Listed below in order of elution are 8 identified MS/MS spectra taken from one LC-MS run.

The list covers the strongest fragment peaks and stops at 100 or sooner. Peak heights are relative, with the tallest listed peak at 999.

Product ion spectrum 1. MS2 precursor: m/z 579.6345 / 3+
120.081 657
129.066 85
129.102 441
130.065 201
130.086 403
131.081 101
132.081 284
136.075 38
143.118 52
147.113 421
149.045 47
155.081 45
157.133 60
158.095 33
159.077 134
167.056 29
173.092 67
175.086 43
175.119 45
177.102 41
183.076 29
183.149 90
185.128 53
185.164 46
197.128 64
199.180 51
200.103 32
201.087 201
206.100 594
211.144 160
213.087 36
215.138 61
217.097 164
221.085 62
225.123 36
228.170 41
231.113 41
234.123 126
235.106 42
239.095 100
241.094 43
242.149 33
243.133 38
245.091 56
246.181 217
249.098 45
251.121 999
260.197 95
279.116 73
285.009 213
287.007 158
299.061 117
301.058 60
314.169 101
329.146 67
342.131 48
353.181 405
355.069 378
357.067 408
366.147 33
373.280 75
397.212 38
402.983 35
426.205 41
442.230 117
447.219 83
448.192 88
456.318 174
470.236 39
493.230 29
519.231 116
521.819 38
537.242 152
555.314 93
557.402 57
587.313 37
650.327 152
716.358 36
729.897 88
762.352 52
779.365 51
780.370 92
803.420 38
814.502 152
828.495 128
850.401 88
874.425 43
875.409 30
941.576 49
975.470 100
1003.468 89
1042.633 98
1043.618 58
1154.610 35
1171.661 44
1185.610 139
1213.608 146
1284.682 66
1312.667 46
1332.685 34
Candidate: MFSAEETLSREPLVK
Confidence: 99%
Other candidates: -
Labelled peaks: 120.08 [imm(F)], 129.10 [y1-18], 130.09 [y1-17], 147.11 [y1], 228.17 [y2-18], 246.18 [y2], 251.12 [a2], 279.12 [b2], 366.15 [b3], 456.32 [y4], 470.24 [int. SREP], 521.82 [y9^2], 729.90 [y13^2], 803.42 [y14^2], 828.50 [y7], 941.58 [y8], 1042.63 [y9], 1171.66 [y10]
Probable co-eluting peptide: EHAQALEAAGAEAIIIK [z=3] - 260.20 [y2], 373.28 [y3], 537.24 [b5], 557.40 [y5], 650.33 [b6], 779.37 [b7], 814.50 [y8], 850.40 [b8]

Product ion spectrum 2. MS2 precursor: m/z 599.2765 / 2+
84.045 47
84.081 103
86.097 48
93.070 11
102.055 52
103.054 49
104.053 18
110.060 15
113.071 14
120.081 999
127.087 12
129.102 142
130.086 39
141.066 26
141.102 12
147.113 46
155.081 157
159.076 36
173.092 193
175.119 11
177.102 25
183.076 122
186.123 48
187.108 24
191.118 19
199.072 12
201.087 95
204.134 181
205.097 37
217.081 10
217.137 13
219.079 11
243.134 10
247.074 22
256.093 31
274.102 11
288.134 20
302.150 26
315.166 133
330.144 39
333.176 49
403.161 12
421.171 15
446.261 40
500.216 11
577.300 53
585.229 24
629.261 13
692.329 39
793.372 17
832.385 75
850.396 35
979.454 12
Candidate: EAFGTDMLEGK
Confidence: 99%
Other candidates: -
Labelled peaks: 84.05 [imm(E-18)], 84.08 [imm(K-17)], 86.10 [imm(L/I)], 102.06 [a1], 104.05 [imm(M)], 120.08 [imm(F)], 129.10 [y1-18], 130.09 [y1-17], 141.07 [int. GT-18], 147.11 [y1], 159.08 [int. GT], 173.09 [a2], 177.10 [int. FG-28], 183.08 [b2-18], 186.12 [y2-18], 187.11 [y2-17], 199.07 [int. TD-18], 201.09 [b2], 204.13 [y2], 205.10 [int. FG], 217.08 [int. TD], 219.08 [int. DM-28], 243.13 [int. LE], 247.07 [int. DM], 256.09 [int. GTD-18], 274.10 [int. GTD], 315.17 [y3-18], 330.14 [b3-18], 333.18 [y3], 421.17 [int. FGTD], 446.26 [y4], 577.30 [y5], 692.33 [y6], 793.37 [y7], 832.39 [y8-18], 850.40 [y8], 979.45 [y9-18]

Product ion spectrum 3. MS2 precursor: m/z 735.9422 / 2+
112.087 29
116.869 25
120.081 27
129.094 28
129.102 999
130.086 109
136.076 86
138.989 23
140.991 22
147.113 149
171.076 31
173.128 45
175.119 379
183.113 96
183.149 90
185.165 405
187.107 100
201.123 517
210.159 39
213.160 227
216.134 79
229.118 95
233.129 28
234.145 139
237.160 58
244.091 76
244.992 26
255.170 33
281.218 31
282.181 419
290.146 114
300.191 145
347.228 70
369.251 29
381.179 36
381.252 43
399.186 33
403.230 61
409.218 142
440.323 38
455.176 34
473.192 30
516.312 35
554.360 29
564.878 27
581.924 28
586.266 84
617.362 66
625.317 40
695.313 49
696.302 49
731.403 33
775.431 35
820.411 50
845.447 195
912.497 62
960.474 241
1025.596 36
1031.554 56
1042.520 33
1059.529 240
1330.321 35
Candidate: VIKVEDDLLVLSK
Confidence: 99%
Other candidates: -
Labelled peaks: 129.10 [y1-18], 130.09 [y1-17], 147.11 [y1], 185.17 [a2], 213.16 [b2], 216.13 [y2-18], 234.15 [y2], 347.23 [y3], 440.32 [b4], 912.50 [b8], 1025.60 [b9], 1031.55 [y9]
Probable co-eluting peptide: LSVLVDNNTLIDR [z=2] - 175.12 [y1], 201.12 [b2], 290.15 [y2], 300.19 [b3], 403.23 [y3], 516.31 [y4], 617.36 [y5], 731.40 [y6], 845.45 [y7], 960.47 [y8]

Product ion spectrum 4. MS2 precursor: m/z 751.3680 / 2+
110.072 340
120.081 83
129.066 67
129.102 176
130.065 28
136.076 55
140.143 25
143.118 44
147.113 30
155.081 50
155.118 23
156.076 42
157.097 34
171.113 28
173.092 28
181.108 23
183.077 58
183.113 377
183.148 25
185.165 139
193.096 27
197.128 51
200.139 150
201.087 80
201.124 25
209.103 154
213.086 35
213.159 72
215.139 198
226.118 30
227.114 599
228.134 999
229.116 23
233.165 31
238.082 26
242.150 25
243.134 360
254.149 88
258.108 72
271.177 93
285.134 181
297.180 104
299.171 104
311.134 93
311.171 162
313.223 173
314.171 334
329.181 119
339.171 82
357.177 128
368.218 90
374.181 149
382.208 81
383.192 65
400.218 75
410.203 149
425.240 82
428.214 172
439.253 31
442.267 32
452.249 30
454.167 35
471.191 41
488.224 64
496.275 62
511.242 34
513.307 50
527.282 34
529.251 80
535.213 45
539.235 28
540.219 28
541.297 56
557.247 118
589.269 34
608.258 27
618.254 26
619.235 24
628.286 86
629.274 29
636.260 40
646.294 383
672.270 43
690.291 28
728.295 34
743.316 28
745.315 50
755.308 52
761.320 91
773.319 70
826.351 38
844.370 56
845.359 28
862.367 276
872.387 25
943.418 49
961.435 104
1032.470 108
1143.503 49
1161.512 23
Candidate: AGVIEAVTDGTNFHA
Confidence: 99%
Other candidates: -
Labelled peaks: 110.07 [imm(H)], 120.08 [imm(F)], 129.07 [b2], 129.10 [int. GV-28], 143.12 [int. AV-28], 157.10 [int. GV], 171.11 [int. AV], 173.09 [int. EA-28], 183.08 [int. EA-18], 183.11 [int. VT-18], 185.17 [int. VI-28], 200.14 [a3], 201.09 [int. EA], 201.12 [int. VT], 209.10 [y2-18], 213.16 [int. VI], 215.14 [int. IE-28], 227.11 [y2], 228.13 [b3], 243.13 [int. IE], 285.13 [int. FH], 314.17 [int. IEA], 374.18 [y3], 452.25 [b5-18], 488.22 [y4], 541.30 [b6], 589.27 [y5], 628.29 [y6-18], 629.27 [y6-17], 646.29 [y6], 743.32 [y7-18], 761.32 [y7], 862.37 [y8], 943.42 [y9-18], 961.44 [y9], 1032.47 [y10], 1143.50 [y11-18], 1161.51 [y11]

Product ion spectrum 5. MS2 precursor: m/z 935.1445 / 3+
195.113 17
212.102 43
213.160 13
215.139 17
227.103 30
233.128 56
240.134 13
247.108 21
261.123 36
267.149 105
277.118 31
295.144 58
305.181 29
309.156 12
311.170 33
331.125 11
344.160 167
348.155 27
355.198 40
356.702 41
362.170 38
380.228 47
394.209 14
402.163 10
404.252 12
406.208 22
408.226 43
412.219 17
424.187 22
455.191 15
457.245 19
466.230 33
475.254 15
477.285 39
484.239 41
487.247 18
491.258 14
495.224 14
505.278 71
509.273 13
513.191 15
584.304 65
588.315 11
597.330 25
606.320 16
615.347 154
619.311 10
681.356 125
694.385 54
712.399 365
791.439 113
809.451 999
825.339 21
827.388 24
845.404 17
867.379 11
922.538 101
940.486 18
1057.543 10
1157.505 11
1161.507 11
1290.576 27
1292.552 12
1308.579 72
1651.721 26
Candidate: FFEATNDPEKEPYTIVIPPPNVTGK
Confidence: 90%
Other candidates: -
Labelled peaks: 195.11 [int. PP], 212.10 [int. PN], 213.16 [int. IV], 215.14 [int. TI], 227.10 [int. PE], 233.13 [int. PY-28], 261.12 [int. PY], 267.15 [a2], 277.12 [int. FE], 295.14 [b2], 305.18 [y3], 309.16 [int. PPN], 311.17 [int. PNV], 331.13 [int. TND], 344.16 [int. PYT-18], 348.16 [int. FEA], 355.20 [int. PEK], 356.70 [y7^2], 362.17 [int. PYT], 402.16 [int. ATND], 404.25 [y4], 406.21 [int. PPPN], 408.23 [int. PPNV], 412.22 [int. PNVT], 424.19 [b3], 475.25 [int. PYTI], 484.24 [int. PEKE], 495.22 [b4], 505.28 [int. PPPNV], 509.27 [int. PPNVT], 597.33 [y6-18], 615.35 [y6], 694.39 [y7-18], 712.40 [y7], 791.44 [y8-18], 809.45 [y8], 825.34 [b7], 922.54 [y9], 1290.58 [b11-18], 1308.58 [b11], 1651.72 [b14-18]

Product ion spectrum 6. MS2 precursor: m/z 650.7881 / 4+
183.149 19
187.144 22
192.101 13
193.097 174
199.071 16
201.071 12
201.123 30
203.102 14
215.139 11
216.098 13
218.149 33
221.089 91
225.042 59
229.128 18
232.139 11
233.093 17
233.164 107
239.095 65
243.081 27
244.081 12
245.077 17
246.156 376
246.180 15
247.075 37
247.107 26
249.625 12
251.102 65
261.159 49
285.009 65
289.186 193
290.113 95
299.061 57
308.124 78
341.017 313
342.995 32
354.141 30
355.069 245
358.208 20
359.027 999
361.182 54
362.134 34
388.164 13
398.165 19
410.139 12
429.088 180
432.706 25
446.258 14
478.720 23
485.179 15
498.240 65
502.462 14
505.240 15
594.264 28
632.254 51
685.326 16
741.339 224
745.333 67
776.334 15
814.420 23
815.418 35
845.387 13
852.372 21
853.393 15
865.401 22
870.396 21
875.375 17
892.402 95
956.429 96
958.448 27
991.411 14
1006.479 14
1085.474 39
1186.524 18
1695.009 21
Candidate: IFTDHMFIMDYTESQGWHDAR
Confidence: 99%
Other candidates: -
Labelled peaks: 229.13 [y2-17], 233.16 [a2], 246.16 [y2], 249.63 [y4^2], 261.16 [b2], 354.14 [int. TDH], 361.18 [y3], 410.14 [int. MDY], 478.72 [y8^2], 485.18 [int. TDHM], 498.24 [y4], 741.34 [y6], 745.33 [b6], 852.37 [y7-17], 892.40 [b7], 956.43 [y8], 1085.47 [y9], 1186.52 [y10]

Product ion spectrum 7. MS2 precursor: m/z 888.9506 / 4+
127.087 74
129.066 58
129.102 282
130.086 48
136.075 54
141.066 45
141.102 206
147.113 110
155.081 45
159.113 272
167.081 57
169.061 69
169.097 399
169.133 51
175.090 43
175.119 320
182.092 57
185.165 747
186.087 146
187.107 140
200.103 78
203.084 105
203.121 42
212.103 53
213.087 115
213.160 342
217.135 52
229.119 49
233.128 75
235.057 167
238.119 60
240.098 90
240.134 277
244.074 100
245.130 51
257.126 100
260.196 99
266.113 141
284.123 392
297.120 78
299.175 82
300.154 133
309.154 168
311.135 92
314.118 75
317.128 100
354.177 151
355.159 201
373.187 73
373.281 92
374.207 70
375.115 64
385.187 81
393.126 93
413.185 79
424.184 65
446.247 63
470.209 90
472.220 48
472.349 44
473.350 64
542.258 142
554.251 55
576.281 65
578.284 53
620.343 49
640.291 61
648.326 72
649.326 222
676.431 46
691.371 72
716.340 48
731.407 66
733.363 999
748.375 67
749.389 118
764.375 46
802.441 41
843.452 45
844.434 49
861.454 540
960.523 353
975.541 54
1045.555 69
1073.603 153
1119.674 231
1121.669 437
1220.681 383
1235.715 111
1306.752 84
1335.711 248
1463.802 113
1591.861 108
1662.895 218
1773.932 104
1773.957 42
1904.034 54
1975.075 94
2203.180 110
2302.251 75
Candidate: VIMCSAMGQQAMVIDAIQAGAKDFIVKPFQADR
Confidence: 99%
Other candidates: -
Labelled peaks: 175.12 [y1], 185.17 [a2], 200.10 [int. AGA], 213.16 [b2], 257.13 [int. QAG], 300.15 [int. IDA], 317.13 [int. MGQ], 373.19 [int. PFQ], 393.13 [int. MCSA], 472.22 [y4-17], 716.34 [y6-17], 733.36 [y6], 843.45 [y7-18], 844.43 [y7-17], 861.45 [y7], 960.52 [y8], 1045.56 [y19^2], 1073.60 [y9], 1220.68 [y10], 1335.71 [y11], 1463.80 [y12], 1591.86 [y14], 1662.90 [y15], 1773.93 [y16-17], 1904.03 [y17], 1975.08 [y18], 2203.18 [y20], 2302.25 [y21]

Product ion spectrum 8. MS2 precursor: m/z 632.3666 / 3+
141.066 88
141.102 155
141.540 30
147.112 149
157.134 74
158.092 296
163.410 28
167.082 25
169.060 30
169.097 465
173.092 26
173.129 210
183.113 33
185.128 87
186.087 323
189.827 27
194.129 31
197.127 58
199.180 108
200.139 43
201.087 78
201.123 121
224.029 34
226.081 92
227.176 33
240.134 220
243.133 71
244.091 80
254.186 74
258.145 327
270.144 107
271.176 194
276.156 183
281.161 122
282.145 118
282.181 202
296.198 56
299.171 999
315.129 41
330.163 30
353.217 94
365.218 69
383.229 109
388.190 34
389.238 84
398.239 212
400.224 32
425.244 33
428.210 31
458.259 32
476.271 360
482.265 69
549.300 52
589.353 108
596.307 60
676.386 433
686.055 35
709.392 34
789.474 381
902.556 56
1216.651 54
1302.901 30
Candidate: NALVPAIAENLLSLSLEK
Confidence: 99%
Other candidates: -
Labelled peaks: 141.10 [int. PA-28], 147.11 [y1], 157.13 [int. AL-28], 158.09 [a2], 169.06 [b2-17], 169.10 [int. PA], 173.09 [int. AE-28], 173.13 [int. LS-28], 183.11 [int. LS-18], 185.13 [int. AL], 186.09 [b2], 197.13 [int. VP], 199.18 [int. LL-28], 201.09 [int. AE], 201.12 [int. LS], 226.08 [int. EN-18], 227.18 [int. LL], 243.13 [int. LE], 244.09 [int. EN], 258.15 [y2-18], 271.18 [a3], 276.16 [y2], 281.16 [b3-18], 282.15 [b3-17], 282.18 [int. PAI], 299.17 [b3], 315.13 [int. AEN], 330.16 [int. SLE], 353.22 [int. PAIA], 389.24 [y3], 398.24 [b4], 428.21 [int. IAEN], 458.26 [y4-18], 476.27 [y4], 549.30 [b6-17], 589.35 [y5], 596.31 [int. PAIAEN], 676.39 [y6], 789.47 [y7], 902.56 [y8]

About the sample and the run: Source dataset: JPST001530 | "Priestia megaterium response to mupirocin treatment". Organism of origin: Priestia megaterium NBRC 15308 = ATCC 14581. Recorded for this sample: strain: NBRC 15308 (ATCC 14581). Peptides were produced with trypsin as the protease. Acquisition instrument: Q Exactive.